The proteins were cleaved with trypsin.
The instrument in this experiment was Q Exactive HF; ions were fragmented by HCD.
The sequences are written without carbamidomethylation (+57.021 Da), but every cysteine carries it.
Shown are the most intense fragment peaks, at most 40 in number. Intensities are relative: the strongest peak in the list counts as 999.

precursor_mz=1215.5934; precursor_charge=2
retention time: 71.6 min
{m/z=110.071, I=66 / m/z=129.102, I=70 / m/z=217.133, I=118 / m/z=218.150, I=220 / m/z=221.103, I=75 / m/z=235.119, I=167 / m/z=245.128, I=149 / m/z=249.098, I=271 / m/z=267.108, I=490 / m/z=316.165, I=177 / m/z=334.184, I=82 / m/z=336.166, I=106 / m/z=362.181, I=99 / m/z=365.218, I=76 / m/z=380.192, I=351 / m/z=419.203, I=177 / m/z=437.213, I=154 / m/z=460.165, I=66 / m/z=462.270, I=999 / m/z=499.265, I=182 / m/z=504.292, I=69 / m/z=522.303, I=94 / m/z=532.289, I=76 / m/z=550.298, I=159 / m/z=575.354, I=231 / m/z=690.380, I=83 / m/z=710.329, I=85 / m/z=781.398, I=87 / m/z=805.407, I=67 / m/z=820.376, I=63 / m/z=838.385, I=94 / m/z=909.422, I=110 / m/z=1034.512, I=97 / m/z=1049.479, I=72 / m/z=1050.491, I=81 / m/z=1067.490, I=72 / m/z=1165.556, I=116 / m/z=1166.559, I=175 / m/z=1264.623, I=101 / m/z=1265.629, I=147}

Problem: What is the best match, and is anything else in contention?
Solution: EHLGLCQASAVVMTQDDLPFAK - very strong

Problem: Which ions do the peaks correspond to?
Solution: {"imm H": 110.071, "y1-H2O": 129.102, "internal PF-CO": 217.133, "y2": 218.150, "internal PF": 245.128, "b2-H2O": 249.098, "b2": 267.108, "internal PFA": 316.165, "b3-H2O": 362.181, "y3": 365.218, "b3": 380.192, "b4-H2O": 419.203, "b4": 437.213, "internal TQDD": 460.165, "y4": 462.270, "a5": 522.303, "b5-H2O": 532.289, "b5": 550.298, "y5": 575.354, "y6": 690.380, "b6": 710.329, "y7": 805.407, "b7-H2O": 820.376, "b7": 838.385, "b8": 909.422, "y9": 1034.512, "b10-H2O": 1049.479, "b10-H2O isotope": 1050.491, "b10": 1067.490, "y10": 1165.556, "b11": 1166.559, "y11": 1264.623, "b12": 1265.629}

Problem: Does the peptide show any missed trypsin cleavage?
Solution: No missed cleavages.

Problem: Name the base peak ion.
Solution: Peak m/z 462.270 -> y4: the last 4 residues (PFAK), charge 1+.